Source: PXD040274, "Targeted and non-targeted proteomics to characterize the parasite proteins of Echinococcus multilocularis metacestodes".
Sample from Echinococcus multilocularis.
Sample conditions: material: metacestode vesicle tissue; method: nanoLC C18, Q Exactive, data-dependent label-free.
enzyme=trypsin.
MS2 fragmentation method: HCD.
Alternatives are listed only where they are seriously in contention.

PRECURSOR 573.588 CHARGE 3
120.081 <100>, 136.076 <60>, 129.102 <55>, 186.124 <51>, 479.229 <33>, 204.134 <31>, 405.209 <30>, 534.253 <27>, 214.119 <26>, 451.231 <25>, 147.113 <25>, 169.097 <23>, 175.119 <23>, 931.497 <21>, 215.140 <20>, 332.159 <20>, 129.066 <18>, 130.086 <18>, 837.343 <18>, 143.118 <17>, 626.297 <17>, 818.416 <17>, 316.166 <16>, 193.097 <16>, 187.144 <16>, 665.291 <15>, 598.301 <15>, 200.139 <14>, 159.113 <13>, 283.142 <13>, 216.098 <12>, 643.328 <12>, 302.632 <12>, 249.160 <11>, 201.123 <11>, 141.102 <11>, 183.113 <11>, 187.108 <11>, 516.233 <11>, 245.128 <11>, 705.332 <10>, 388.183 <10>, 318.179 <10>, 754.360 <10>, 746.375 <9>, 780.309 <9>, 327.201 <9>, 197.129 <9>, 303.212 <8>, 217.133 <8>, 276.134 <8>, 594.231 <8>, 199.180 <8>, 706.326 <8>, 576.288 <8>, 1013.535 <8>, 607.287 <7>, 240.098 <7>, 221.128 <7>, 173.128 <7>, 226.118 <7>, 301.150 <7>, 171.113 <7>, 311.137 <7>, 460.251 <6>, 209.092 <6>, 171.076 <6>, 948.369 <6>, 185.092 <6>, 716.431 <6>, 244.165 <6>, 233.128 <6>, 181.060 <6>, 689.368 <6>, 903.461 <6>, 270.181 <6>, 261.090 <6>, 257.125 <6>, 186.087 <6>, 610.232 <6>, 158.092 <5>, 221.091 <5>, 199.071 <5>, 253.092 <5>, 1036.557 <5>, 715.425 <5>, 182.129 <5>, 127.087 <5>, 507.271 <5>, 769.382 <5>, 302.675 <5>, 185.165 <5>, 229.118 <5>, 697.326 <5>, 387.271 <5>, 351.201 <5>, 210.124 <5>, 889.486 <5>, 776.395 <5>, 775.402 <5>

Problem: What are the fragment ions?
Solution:
* 147.113 = y1 +K
* 204.134 = y2 +G
* 318.179 = y3 +N
* 405.209 = y4 +S
* 534.253 = y5 +E
* 665.291 = y6 +M
* 837.343 = y8 +GD
* 245.128 = b2 +FP
* 316.166 = b3 +A
* 479.229 = b4 +Y
* 626.297 = b5 +F
* 754.360 = b6 +Q
* 129.102 = y1-H2O
* 130.086 = y1-NH3
* 186.124 = y2-H2O
* 187.108 = y2-NH3
* 301.150 = y3-NH3
* 388.183 = y4-NH3
* 948.369 = y9-NH3
* 217.133 = a2
* 451.231 = a4
* 598.301 = a5
* 332.159 = internal-PAY
* 607.287 = internal-PAYFQ
* 120.081 = imm(F)
* 136.076 = imm(Y)

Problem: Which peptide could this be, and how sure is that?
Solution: FPAYFQQGDMESNGK
Match confidence: very high, 99%

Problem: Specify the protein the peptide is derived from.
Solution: Glucose-6-phosphate isomerase (PGI, A7LKP5), residues 339 to 353.